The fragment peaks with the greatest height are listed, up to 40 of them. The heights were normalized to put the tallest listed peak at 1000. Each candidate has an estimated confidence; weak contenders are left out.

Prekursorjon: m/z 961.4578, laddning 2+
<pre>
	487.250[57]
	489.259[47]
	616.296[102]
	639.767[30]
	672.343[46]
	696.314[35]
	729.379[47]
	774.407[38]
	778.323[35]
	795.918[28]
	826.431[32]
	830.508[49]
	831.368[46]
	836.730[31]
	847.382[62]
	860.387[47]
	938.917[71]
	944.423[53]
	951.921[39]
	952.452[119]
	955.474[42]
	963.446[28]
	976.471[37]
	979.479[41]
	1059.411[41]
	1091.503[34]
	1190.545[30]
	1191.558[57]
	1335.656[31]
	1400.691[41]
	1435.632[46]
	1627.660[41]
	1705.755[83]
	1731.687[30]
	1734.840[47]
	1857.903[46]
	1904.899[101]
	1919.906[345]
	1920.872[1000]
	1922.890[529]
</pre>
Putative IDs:
#1 VESDLKGPEVDIEGPEGK, carrying an aluminium ion in place of three protons (+23.958 Da) at an undetermined site: 40%
Neutral mass: 1920.901 Da
Peak labels:
952.452,precursor-H2O++
616.296,y6+
847.382,y16++
487.250,y5+
729.379,b7+
672.343,b6+
1435.632,b13+
955.474,b9+
826.431,b8+

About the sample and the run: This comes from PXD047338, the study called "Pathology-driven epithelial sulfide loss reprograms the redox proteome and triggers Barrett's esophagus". Sample: Homo sapiens. Sample conditions: material: esophageal biopsy. The digest was prepared with trypsin. What were the spectra measured on? timsTOF Pro 2.